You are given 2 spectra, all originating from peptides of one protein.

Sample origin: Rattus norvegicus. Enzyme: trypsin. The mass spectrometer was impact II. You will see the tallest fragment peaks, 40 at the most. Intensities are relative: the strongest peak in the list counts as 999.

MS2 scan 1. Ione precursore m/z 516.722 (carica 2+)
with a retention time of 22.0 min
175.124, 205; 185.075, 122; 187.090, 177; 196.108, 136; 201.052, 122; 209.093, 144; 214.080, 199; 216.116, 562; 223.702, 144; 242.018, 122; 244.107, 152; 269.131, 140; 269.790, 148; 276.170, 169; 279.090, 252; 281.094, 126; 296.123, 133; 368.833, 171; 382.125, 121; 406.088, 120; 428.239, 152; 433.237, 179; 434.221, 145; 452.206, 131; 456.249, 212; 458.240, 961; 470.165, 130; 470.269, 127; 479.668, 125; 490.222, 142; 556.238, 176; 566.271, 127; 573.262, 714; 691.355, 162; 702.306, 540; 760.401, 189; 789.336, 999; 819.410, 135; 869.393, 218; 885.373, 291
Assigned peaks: 458.240 is y_4; 573.262 is y_5 +D; 702.306 is y_6 +E; 789.336 is y_7 +S; 244.107 is b_2 +GW; 556.238 is y_5-17; 216.116 is a_2
Sequences that fit:
1. GWSEDGPER (99%)

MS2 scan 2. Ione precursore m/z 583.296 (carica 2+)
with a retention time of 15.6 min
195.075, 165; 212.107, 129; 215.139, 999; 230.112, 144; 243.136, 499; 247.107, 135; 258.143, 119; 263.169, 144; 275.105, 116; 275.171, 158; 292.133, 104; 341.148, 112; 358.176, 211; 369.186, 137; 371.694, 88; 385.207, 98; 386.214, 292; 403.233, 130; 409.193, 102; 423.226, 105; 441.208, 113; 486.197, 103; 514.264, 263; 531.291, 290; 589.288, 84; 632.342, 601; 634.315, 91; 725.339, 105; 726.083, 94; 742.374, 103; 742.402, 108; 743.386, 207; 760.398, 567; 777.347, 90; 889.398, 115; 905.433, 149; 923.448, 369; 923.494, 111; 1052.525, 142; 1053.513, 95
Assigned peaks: 275.171 is y_2 +QK; 403.233 is y_3 +Q; 531.291 is y_4 +Q; 632.342 is y_5 +T; 760.398 is y_6 +Q; 923.448 is y_7 +Y; 1052.525 is y_8 +E; 243.136 is b_2 +LE; 258.143 is y_2-17; 514.264 is y_4-17; 742.374 is y_6-18; 743.386 is y_6-17; 371.694 is y_6-18^2+; 905.433 is y_7-18; 215.139 is a_2; 292.133 is int. YQ; 358.176 is int. QTQ
Sequences that fit:
1. LEYQTQQQK (99%)

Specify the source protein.
Peroxisomal acyl-coenzyme A oxidase 2 (Acox2, P97562).

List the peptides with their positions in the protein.
GWSEDGPER (95-103), LEYQTQQQK (338-346).

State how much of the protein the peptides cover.
A total of 18 of 681 residues (3%).